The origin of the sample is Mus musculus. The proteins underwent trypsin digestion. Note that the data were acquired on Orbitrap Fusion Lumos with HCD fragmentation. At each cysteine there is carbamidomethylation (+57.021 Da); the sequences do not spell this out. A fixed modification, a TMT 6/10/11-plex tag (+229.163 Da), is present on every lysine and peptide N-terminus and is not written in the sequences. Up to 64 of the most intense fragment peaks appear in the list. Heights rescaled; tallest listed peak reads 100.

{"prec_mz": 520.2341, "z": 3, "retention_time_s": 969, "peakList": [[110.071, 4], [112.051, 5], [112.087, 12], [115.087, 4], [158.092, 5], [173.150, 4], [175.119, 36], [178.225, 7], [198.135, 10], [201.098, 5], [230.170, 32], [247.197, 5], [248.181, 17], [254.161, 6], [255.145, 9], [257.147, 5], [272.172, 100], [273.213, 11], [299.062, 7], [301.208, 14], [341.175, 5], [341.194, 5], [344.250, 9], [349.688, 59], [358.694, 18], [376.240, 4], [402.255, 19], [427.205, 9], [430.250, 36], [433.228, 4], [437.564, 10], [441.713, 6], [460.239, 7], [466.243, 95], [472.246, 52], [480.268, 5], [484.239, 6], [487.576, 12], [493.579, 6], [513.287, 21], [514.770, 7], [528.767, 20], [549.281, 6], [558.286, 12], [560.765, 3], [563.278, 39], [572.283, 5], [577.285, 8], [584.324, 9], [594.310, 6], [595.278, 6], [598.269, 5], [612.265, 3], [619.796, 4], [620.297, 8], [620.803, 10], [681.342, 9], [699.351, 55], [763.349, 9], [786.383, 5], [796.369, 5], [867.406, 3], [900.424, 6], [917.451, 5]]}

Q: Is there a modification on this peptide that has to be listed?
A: Yes, the peptide has oxidation on M3 and phosphorylation on S9.

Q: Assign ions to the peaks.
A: {"175.119": "y1 +R", "272.172": "y2 +P", "301.208": "b1 +A", "430.250": "b2 +E", "577.285": "b3 +M(+15.99)", "763.349": "b5 +AD", "560.765": "b8²⁺ +SNR", "158.092": "y1-NH3", "254.161": "y2-H2O", "255.145": "y2-NH3", "341.194": "y3-H3PO4", "349.688": "y6-H3PO4²⁺", "513.287": "b3-CH4SO", "584.324": "b4-CH4SO", "699.351": "b5-CH4SO", "786.383": "b6-CH4SO", "900.424": "b7-CH4SO", "273.213": "a1", "402.255": "a2", "487.576": "prec-H3PO4³⁺", "112.087": "imm R-NH3", "230.170": "intact tag"}

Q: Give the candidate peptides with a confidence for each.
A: AEM(+15.99)ADSNRS(+79.97)PR (highly likely, 95%)

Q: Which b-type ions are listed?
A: b1, b2, b3, b5 and b8.